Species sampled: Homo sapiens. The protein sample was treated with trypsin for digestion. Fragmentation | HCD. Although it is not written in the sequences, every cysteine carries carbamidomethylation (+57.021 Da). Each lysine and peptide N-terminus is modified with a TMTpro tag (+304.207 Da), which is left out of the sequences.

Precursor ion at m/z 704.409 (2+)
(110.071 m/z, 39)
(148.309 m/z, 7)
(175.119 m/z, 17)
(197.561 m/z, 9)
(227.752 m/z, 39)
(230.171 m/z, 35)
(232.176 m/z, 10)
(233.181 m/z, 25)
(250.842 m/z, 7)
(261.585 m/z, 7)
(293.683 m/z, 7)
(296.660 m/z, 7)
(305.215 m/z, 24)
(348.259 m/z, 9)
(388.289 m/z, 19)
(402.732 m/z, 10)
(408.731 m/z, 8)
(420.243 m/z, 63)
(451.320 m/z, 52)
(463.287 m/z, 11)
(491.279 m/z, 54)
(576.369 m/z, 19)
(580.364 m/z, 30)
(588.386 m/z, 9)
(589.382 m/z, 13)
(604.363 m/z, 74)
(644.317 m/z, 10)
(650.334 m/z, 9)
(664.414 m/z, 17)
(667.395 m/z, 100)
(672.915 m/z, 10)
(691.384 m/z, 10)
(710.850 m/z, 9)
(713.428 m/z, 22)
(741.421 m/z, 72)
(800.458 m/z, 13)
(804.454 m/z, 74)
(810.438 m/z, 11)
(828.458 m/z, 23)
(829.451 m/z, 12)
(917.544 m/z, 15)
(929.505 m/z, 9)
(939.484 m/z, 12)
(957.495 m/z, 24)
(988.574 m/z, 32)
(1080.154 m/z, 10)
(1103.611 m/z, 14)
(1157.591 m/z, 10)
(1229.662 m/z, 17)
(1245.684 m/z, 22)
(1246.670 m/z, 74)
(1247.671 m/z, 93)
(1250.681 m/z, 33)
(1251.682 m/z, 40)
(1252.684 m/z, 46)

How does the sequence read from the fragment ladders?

The precursor at m/z 704.409, charge 2+, has a neutral mass of 1406.803 Da.

Here is the y series, read from the C-terminus and starting from water plus a proton (19.018):
y1 451.320: +432.302 = K(+304.21)
y2 580.364: +129.044 = E
y3 667.395: +87.031 = S
y4 804.454: +137.059 = H
y5 917.544: +113.090 = L/I
y6 988.574: +71.030 = A
Interval from the last y ion to the full peptide (MH+): 419.24 = D with the terminal +304.21

Reading the b ions from the N-terminus, with a proton (1.007) as the start:
b1 420.243: +419.236 = D with the terminal +304.21
b2 491.279: +71.036 = A
b3 604.363: +113.084 = L/I
b4 741.421: +137.058 = H
b5 828.458: +87.037 = S
b6 957.495: +129.037 = E
Spacing between the final b ion and MH+ minus water: 432.31 = K(+304.21)

Peptide matched to the spectrum: DALHSEK, computed mass 1406.801 Da. These steps cannot tell L from I.

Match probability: 99%
Assigned peaks: [(667.395, "y3"), (804.454, "y4"), (604.363, "b3"), (741.421, "b4"), (420.243, "b1"), (491.279, "b2"), (451.320, "y1"), (110.071, "imm H"), (988.574, "y6"), (580.364, "y2"), (305.215, "intact tag"), (957.495, "b6"), (828.458, "b5"), (713.428, "a4"), (576.369, "a3"), (917.544, "y5"), (800.458, "a5"), (939.484, "b6-H2O"), (463.287, "a2"), (810.438, "b5-H2O"), (402.732, "y4++"), (929.505, "a6")]